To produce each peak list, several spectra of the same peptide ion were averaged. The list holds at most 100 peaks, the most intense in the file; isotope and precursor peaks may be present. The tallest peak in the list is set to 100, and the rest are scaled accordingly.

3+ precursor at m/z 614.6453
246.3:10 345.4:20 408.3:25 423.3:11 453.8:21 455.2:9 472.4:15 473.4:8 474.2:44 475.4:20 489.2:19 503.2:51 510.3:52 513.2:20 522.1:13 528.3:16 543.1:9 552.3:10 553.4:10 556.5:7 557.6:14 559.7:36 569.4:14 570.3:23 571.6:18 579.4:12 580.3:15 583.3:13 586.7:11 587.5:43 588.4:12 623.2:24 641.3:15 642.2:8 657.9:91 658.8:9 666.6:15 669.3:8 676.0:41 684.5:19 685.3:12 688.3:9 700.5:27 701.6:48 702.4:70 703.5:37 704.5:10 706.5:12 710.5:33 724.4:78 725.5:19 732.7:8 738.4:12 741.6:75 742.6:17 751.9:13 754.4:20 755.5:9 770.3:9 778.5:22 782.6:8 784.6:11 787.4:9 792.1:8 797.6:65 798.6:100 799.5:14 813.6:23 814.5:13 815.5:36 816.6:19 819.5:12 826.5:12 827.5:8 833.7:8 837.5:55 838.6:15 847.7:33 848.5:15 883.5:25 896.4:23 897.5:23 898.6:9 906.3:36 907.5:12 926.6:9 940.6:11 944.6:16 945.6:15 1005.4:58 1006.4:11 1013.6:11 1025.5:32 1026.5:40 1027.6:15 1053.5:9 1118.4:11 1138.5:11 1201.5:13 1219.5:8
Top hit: FCGAEGLNNVITLSTFR
Estimated probability: 0.99
Molecular formula: C81H128N22O25S | Intensity explained: 30% | Cleavages seen: 8 of 16 | Protein: Thiol peroxidase (tpx, P0A862) | Residues: 94-110 | Protein's organism: Escherichia coli | Residues the ladder does not order: C2-L7, T15-R17
What each peak is:
657.9: b13-H2O^2+
724.4: y6
1005.4: b10
837.5: y7
510.3: y4
503.2: b10^2+
701.6: b14-H2O^2+
559.7: b11^2+
906.3: b9
710.5: b14^2+
847.7: y16^2+
453.8: b9^2+
725.5: y6 13C
838.6: y7 13C
583.3: y10^2+
819.5: y7-H2O
1006.4: b10 13C
423.3: y3
1219.5: b12

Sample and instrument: Sampled organism(s): Escherichia coli. Spectra were acquired by CID fragmentation. Low-resolution MS/MS; allow 0.5 m/z on fragment masses.